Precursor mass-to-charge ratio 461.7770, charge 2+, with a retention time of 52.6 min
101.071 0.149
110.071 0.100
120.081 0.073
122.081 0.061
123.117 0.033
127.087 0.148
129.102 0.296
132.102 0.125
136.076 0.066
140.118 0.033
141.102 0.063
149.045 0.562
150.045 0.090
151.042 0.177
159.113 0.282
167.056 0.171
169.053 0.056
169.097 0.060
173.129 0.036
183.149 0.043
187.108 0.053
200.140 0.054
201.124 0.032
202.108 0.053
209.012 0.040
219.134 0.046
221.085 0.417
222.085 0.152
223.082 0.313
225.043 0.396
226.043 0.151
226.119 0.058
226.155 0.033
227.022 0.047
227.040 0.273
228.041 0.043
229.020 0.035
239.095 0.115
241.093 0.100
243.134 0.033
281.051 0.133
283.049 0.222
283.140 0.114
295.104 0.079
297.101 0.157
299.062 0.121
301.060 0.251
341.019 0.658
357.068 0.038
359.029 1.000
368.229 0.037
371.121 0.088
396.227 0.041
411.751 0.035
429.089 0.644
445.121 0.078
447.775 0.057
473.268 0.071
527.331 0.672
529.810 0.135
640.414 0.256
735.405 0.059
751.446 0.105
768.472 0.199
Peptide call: GPQIPRAAL (near certain)
Mods: none
Chemical formula: C41H71N13O11
Monoisotopic mass: 921.5396 Da
Mass error: -0.2 ppm
Species: Homo sapiens
Observed mass: 921.539 Da
Peak assignments: {"y1": 132.102, "y5": 527.331, "y6": 640.414, "y7": 768.472, "b3": 283.140, "b4": 396.227, "y7-NH3": 751.446, "a2": 127.087, "a4": 368.229, "immonium Q": 101.071}

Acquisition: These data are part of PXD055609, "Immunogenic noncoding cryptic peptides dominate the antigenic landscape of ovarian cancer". The biological source of the sample is Homo sapiens. The study asks whether HLA class I presents immunogenic cryptic peptides from noncoding genomic regions in ovarian cancer. HLA-I immunopeptidomics combined with RNA sequencing was applied to five metastatic ovarian tumors, and prioritized cryptic peptides were tested for stimulation of autologous CD8+ T cells. The sample: clinical group: metastatic ovarian cancer; extract: HLA class I immunopeptidome. Measurement was carried out with no protease digestion. Mass spectrometer Orbitrap Eclipse, fragmentation HCD.